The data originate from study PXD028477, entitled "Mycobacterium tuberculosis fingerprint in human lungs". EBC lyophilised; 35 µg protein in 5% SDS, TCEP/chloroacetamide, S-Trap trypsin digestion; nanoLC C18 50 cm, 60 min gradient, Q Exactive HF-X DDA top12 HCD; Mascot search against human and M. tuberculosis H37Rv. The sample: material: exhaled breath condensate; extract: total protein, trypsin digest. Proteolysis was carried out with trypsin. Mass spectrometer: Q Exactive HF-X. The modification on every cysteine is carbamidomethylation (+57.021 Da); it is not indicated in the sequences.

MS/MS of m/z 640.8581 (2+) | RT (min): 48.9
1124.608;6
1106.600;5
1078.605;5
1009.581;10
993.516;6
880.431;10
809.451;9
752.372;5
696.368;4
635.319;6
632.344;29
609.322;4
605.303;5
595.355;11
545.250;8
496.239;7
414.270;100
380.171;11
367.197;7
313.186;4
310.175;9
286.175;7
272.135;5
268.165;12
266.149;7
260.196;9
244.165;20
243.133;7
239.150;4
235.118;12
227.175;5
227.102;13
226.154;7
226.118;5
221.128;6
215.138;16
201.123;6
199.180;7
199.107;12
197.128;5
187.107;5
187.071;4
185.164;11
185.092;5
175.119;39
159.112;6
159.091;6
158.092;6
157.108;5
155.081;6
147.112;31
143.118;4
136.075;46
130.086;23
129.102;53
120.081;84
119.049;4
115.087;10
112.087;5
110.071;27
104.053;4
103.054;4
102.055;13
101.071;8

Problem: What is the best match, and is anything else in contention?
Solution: {"RDGYLFQLLR": "99%"}

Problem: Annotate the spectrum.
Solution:
imm Q	101.07
imm R-NH3	112.09
imm F	120.08
imm Y	136.08
y(1)-H2O	157.11
y(1)-NH3	158.09
y(1)	175.12
b(2)	272.14
b(5)	605.30
prec-NH3^2+	632.34
b(6)	752.37
b(7)	880.43
b(8)	993.52
y(8)	1009.58
a(9)	1078.61
b(9)	1106.60
y(9)	1124.61

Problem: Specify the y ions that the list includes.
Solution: y1, y8 and y9.

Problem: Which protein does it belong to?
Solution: Histidine-rich glycoprotein (HRG, P04196, Homo sapiens), residues 43 to 52.